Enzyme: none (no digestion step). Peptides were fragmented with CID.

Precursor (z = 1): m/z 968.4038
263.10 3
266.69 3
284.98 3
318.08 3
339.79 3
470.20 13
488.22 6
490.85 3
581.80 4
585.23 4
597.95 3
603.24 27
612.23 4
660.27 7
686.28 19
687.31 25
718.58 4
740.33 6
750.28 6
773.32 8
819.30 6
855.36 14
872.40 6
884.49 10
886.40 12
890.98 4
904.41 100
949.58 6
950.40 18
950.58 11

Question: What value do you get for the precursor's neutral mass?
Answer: In daltons, 967.397, from (m/z − 1.00728) × 1.

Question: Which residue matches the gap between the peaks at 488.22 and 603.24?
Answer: Between the peaks lies a gap of 115.02, matching aspartate (D), for which the residue mass is 115.03.

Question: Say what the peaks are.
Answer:
ion	m/z
y5+	612.23
y6+	740.33
y7+	855.36
b4+	488.22
b5+	603.24
b6+	750.28
b4-H2O+	470.20
b5-H2O+	585.23
b6-CH4SO+	686.28
b7-H2O+	819.30
precursor-CH4SO+	904.41
precursor-H2O+	950.40

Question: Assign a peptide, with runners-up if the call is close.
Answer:
1) (+42.01)-ADKMDM(+15.99)SL (99%)